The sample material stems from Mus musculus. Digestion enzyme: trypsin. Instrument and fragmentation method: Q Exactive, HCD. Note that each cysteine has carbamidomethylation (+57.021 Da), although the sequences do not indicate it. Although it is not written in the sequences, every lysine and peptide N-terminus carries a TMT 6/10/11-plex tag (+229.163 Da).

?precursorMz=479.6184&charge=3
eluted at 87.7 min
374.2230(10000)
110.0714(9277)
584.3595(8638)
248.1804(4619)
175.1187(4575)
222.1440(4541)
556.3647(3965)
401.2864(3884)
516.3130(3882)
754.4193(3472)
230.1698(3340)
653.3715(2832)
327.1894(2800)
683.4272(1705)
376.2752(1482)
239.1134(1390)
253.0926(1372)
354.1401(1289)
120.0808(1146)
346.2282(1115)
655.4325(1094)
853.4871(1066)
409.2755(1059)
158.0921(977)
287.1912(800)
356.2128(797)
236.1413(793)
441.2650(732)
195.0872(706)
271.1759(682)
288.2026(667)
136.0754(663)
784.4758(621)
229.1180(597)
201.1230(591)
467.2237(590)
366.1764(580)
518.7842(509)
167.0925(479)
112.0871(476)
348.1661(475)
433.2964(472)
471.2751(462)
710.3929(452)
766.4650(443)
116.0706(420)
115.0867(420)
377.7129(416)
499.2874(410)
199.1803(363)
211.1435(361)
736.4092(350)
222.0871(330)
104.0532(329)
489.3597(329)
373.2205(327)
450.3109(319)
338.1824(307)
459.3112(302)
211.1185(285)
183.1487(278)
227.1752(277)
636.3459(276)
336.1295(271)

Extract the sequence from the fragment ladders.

The precursor's neutral mass is 1435.833 Da, given m/z 479.6184 and charge 3+.

From the C-terminus, the y series, with water plus one proton (19.018) as its origin:
y1 175.1187: +156.1009 = R
y2 288.2026: +113.0839 = L/I
y3 401.2864: +113.0838 = L/I
y4 516.3130: +115.0266 = D
y5 653.3715: +137.0585 = H
y6 754.4193: +101.0478 = T
y7 853.4871: +99.0678 = V
The whole peptide (MH+) lies 583.35 above the last y ion, matching an open gap

With a proton (1.007) as the starting point, the b ladder from the N-terminus reads:
b1 287.1912: +286.1839 = G with the terminal +229.16
b2 374.2230: +87.0318 = S
b3 471.2751: +97.0521 = P
b4 584.3595: +113.0844 = L/I
b5 683.4272: +99.0677 = V
b6 784.4758: +101.0486 = T

Sequence matched: GSPLVTHDLLR (theoretical mass 1435.835 Da). The mass differences alone cannot distinguish L from I.

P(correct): 99%
Peaks accounted for:
- 110.07: H immonium
- 112.09: R-17 immonium
- 158.09: y1-17
- 175.12: y1
- 183.15: int. PL-28
- 199.18: int. LL-28
- 201.12: int. VT
- 211.12: int. TH-28
- 211.14: int. PL
- 227.18: int. LL
- 229.12: int. DL
- 230.17: whole tag
- 239.11: int. TH
- 253.09: int. HD
- 271.18: y2-17
- 287.19: b1
- 288.20: y2
- 327.19: y5^2+
- 336.13: int. THD-18
- 338.18: int. VTH
- 346.23: a2
- 354.14: int. THD
- 356.21: b2-18
- 366.18: int. HDL
- 374.22: b2
- 377.71: y6^2+
- 401.29: y3
- 467.22: int. THDL
- 471.28: b3
- 499.29: y4-17
- 516.31: y4
- 518.78: b8^2+
- 556.36: a4
- 584.36: b4
- 636.35: y5-17
- 653.37: y5
- 655.43: a5
- 683.43: b5
- 736.41: y6-18
- 754.42: y6
- 766.47: b6-18
- 784.48: b6
- 853.49: y7